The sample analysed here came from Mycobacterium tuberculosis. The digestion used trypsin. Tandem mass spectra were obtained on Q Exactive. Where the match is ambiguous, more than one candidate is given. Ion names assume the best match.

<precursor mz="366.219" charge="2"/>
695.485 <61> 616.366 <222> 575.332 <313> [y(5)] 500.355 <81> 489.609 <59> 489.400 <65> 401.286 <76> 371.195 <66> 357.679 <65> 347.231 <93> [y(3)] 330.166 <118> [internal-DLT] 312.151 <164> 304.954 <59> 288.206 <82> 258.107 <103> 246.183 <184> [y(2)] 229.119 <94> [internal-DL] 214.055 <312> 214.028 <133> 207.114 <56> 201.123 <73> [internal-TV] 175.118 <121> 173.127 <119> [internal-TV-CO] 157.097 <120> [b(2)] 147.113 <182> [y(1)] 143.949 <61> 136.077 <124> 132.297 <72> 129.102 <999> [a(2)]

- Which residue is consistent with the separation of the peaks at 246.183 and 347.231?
  The residue matching the gap of 101.048 is threonine (T), residue mass 101.048.

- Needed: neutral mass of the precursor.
  (m/z − 1.00728) × 2 = 730.423 Da.

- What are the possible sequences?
  GVDLTVK
Posterior probability: 95%

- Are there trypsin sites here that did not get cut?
  Count: 0.

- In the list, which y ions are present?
  y1, y2, y3 and y5.